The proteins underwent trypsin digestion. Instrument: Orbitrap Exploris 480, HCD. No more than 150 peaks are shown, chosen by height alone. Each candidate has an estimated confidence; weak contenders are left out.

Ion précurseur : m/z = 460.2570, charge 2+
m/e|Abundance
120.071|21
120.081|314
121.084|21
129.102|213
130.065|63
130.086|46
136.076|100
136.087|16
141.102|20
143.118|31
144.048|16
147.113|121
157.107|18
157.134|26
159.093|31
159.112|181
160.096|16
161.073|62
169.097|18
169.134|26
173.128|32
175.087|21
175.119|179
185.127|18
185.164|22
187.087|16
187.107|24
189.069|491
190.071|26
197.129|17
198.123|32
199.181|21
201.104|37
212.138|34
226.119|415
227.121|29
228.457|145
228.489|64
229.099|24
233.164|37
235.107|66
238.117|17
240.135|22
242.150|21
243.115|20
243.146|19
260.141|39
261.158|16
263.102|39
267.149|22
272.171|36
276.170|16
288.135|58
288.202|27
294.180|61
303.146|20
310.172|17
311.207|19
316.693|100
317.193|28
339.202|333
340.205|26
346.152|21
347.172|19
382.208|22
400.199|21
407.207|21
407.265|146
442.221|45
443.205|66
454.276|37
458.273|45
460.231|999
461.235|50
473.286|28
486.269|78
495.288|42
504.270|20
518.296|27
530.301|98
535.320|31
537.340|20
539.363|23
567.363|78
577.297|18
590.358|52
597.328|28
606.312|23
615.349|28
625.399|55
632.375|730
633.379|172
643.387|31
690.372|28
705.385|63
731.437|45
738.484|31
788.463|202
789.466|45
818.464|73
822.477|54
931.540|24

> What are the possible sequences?
MGVPQIFK [0.99]

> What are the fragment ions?
| m/z | ion |
|---|---|
| 632.375 | y5 |
| 189.069 | b2 |
| 339.202 | PQI internal |
| 120.081 | Imm-F |
| 129.102 | y1-H2O |
| 788.463 | y7 |
| 633.379 | y5 13C |
| 407.265 | y3 |
| 147.113 | y1 |
| 316.693 | y5^2 |
| 486.269 | PQIF internal |
| 161.073 | a2 |
| 294.180 | y2 |
| 288.135 | b3 |
| 130.086 | y1-NH3 |
| 789.466 | y7 13C |
| 731.437 | y6 |
| 260.141 | a3 |
| 535.320 | y4 |
| 317.193 | y5^2 13C |
| 615.349 | y5-NH3 |
| 518.296 | y4-NH3 |
| 190.071 | b2 13C |
| 340.205 | PQI internal 13C |
| 382.208 | GVPQ internal |
| 121.084 | Imm-F 13C |
| 276.170 | y2-H2O |

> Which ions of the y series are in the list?
y1, y2, y3, y4, y5, y6 and y7.

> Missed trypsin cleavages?
None.